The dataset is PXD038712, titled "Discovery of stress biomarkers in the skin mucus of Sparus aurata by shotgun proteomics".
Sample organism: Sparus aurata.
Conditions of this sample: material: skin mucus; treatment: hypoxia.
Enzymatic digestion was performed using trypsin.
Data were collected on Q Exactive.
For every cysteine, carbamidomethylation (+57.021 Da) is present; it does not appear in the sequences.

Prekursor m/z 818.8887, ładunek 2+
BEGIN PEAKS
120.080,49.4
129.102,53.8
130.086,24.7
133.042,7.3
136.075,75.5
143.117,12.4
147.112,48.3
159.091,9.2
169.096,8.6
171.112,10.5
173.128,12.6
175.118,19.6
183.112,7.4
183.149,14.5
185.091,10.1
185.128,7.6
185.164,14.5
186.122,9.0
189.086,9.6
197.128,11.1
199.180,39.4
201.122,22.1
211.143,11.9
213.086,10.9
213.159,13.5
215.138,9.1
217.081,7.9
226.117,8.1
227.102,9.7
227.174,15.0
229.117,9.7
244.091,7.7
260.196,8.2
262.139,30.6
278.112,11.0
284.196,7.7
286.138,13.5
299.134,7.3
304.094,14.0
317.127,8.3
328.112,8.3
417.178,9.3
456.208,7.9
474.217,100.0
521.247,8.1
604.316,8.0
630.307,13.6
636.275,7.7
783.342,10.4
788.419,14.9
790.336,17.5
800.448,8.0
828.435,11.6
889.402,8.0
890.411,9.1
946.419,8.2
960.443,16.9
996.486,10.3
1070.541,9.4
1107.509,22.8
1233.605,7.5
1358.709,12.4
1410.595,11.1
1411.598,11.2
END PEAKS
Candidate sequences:
1. ILDGMFAVCGVPDDK	firm
Mods: only the fixed ones
Elemental formula: C71H113N17O23S2
Precursor error: -0.5 ppm
Bond coverage: 9 of 14
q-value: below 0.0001
Source protein: histidine--tRNA ligase (HARS1, A0A671VC14)
Residues: 216-230
Organism: Sparus aurata
Residues the ladder does not order: D3-M5, G10-V11, P12-D13
Annotation:
- 120.080: immonium F
- 129.102: y1-H2O
- 130.086: y1-NH3
- 133.042: immonium C(cam)
- 147.112: y1
- 199.180: a2
- 227.174: b2
- 262.139: y2
- 286.138: internal LDG
- 304.094: internal DGM
- 317.127: internal VCG
- 328.112: internal PDD
- 417.178: internal LDGM
- 456.208: y4-H2O
- 474.217: y4
- 630.307: y6
- 790.336: y7
- 889.402: y8
- 960.443: y9
- 1107.509: y10
- 1410.595: y13
- 1411.598: y13 M+1